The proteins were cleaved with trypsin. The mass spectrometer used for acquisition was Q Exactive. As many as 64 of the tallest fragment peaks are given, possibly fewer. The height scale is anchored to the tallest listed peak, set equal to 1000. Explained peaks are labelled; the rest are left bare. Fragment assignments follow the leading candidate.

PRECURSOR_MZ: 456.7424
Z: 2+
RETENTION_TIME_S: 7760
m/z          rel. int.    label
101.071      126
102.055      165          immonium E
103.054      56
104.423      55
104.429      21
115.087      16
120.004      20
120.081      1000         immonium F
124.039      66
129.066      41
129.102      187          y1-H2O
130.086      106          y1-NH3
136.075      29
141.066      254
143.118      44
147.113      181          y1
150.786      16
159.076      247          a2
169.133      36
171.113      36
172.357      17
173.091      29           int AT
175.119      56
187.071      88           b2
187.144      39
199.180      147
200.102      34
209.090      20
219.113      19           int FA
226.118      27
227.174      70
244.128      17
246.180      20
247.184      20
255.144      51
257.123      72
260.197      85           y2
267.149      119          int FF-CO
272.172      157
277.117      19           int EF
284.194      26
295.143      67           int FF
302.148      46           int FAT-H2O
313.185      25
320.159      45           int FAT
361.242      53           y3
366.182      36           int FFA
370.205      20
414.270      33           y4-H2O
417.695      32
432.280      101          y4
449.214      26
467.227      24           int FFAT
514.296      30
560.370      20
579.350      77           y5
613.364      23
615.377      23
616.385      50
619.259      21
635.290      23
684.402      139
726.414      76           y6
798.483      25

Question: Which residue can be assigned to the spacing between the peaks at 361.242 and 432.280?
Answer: The gap amounts to 71.038; the matching residue is alanine (A) at residue mass 71.037.

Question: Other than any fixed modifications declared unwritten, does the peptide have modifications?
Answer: The answer is no.

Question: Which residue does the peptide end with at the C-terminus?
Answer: Lysine [K].

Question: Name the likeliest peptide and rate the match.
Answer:
1. GEFFATLK (0.90)

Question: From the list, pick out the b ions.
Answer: b2.

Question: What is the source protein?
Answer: Lytic murein transglycosylase (L490_3399, A0ABR4RFE2), residues 166 to 173.

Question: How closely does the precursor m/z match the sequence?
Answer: Calculated m/z 456.7449 implies an error of -5.5 ppm.

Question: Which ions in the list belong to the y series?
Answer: y1, y2, y3, y4, y5 and y6.